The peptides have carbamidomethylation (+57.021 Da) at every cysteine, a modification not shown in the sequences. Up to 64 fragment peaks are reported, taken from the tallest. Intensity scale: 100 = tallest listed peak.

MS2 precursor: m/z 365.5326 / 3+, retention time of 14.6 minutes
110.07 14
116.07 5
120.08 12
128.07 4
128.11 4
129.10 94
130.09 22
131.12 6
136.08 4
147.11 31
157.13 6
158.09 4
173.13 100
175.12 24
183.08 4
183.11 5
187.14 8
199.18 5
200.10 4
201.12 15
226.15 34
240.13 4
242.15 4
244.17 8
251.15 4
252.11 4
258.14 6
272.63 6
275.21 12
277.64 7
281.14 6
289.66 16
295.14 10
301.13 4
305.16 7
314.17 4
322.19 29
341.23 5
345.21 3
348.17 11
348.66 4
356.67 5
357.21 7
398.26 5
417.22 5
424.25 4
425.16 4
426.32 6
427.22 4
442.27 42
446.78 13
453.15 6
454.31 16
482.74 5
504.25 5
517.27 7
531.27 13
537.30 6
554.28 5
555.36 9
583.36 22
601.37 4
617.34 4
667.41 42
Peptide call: LQSTQFDKK
Estimated probability: 0.90
Modified residues: none; Backbone bonds with an ion: 4 of 8; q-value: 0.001; Protein: Translationally-controlled tumor protein homolog (A0A0F7SIL0); Location: 73-81; Taxon: Phaffia rhodozyma
Annotation: [(120.08, "Imm-F"), (129.10, "y1-H2O"), (130.09, "y1-NH3"), (147.11, "y1"), (242.15, "b2"), (275.21, "y2"), (427.22, "y7++"), (482.74, "y8-NH3++"), (537.30, "y4")]

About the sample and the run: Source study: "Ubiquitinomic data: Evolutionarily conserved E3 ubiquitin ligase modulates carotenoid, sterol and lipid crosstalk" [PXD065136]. This sample is of Phaffia rhodozyma origin. Experimental condition: strain: CBS 6938; material: cells; time: 12 h culture; extract: K-ε-GG ubiquitin remnant peptide enrichment. The digesting enzyme was trypsin. For these measurements the instrument was Q Exactive HF-X and fragmentation was done by HCD.